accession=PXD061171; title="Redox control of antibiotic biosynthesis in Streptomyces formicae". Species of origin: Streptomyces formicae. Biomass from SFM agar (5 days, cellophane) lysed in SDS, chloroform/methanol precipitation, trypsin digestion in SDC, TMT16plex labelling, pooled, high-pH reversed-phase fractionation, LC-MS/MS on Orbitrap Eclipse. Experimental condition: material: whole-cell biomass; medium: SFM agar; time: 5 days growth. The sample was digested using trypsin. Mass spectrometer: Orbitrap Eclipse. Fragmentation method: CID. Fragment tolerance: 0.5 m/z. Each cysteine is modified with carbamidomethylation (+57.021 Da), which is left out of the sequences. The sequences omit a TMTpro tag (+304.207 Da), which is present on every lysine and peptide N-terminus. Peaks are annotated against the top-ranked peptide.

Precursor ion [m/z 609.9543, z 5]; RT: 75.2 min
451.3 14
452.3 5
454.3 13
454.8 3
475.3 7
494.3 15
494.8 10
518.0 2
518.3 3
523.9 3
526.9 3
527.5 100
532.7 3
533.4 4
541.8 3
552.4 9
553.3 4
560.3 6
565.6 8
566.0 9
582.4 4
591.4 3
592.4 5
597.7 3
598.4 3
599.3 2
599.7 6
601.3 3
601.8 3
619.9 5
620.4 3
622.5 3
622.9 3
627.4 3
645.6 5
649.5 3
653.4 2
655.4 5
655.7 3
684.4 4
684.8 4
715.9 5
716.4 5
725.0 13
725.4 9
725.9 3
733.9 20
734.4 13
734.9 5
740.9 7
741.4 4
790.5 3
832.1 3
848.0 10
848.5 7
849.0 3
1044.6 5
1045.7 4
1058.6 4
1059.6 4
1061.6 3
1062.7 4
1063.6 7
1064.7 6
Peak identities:
451.3  y1 +K
552.4  y2 +T
653.4  y3 +T
733.9  y11 2+
475.3  b2 +VA
454.3  b3 2+ +K
848.0  b10 2+
725.0  y11-H2O 2+
452.3  y1 iso1
553.3  y2 iso1
Likeliest peptide: VAKPTFNNVDIGVSVDQTTK, high, 99%
Mods: only the fixed ones
Elemental formula: C117[13C]21H228N28[15N]6O41
Monoisotopic mass: 3044.7328 Da
Share of listed intensity explained: 22%
Bonds covered: 7 of 19
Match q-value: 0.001
Source protein: Cholesterol esterase (KY5_5546, A0A291QGF0)
Position in protein: 131-150
Neutral mass: 3044.735 Da